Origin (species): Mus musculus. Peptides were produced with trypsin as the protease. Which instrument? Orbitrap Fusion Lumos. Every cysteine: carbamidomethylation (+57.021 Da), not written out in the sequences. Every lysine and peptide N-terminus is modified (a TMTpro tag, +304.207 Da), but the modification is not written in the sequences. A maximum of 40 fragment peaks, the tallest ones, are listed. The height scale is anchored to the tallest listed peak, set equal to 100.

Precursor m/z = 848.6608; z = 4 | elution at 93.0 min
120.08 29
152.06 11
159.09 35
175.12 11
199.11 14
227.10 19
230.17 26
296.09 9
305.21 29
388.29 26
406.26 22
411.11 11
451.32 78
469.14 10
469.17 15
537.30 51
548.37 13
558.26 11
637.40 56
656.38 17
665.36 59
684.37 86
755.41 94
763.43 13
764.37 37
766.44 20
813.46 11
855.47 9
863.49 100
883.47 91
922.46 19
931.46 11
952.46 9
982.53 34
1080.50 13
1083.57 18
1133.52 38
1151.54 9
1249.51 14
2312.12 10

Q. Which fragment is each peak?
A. 451.32 y1 +K; 637.40 y2 +W; 766.44 y3 +E; 863.49 y4 +P; 813.46 y8++; 406.26 b1 +T; 537.30 b2 +M; 684.37 b3 +F; 755.41 b4 +A; 883.47 b5 +Q; 982.53 b6 +V; 2312.12 y14-H3PO4; 656.38 a3; 855.47 a5; 199.11 internal EP-CO; 227.10 internal EP; 763.43 internal ESKN; 120.08 immonium F; 159.09 immonium W; 305.21 whole tag

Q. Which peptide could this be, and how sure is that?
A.
- TMFAQVES(+79.97)DDEESKNEPEWK (0.90)
- TMFAQVESDDEES(+79.97)KNEPEWK (0.05)
The peaks do not settle the modification site.

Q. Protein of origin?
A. WD repeat-containing protein 70 (Wdr70, Q3TWF6), residues 634 to 653.